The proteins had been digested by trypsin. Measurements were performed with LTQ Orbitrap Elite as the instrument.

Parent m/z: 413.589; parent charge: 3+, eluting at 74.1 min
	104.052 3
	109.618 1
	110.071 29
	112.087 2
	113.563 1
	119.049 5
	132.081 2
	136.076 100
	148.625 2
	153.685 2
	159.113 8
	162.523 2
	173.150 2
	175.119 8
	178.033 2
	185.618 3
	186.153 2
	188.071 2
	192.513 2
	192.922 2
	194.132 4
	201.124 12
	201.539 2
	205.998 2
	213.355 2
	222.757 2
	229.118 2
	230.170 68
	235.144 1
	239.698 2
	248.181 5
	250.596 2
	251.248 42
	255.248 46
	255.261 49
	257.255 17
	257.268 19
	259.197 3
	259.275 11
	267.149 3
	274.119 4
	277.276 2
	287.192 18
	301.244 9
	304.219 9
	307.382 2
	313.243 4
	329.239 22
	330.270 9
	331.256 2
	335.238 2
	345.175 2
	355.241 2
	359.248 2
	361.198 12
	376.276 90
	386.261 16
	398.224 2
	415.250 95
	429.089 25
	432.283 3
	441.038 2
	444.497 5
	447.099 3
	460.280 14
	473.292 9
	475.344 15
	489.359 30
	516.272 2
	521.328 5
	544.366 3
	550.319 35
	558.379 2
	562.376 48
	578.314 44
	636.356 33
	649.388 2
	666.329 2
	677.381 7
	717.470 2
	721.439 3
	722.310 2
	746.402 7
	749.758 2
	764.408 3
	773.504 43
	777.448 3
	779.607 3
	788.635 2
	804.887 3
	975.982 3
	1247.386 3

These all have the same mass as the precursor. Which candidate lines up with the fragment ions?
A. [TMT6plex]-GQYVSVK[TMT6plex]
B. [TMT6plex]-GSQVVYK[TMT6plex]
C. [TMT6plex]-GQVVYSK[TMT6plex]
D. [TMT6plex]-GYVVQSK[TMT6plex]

Pick A, [TMT6plex]-GQYVSVK[TMT6plex]. Matched b and y ions per candidate: 8 for A, 2 for B, 3 for C and 2 for D.

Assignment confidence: 99%
Fragment matches: 136.076: immonium Y, 230.170: intact tag, 259.197: a1, 287.192: b1, 359.248: y1-NH3, 376.276: y1, 398.224: b2-NH3, 415.250: b2, 475.344: y2, 544.366: y3-H2O, 550.319: a3, 562.376: y3, 578.314: b3, 649.388: a4, 677.381: b4, 746.402: b5-H2O, 764.408: b5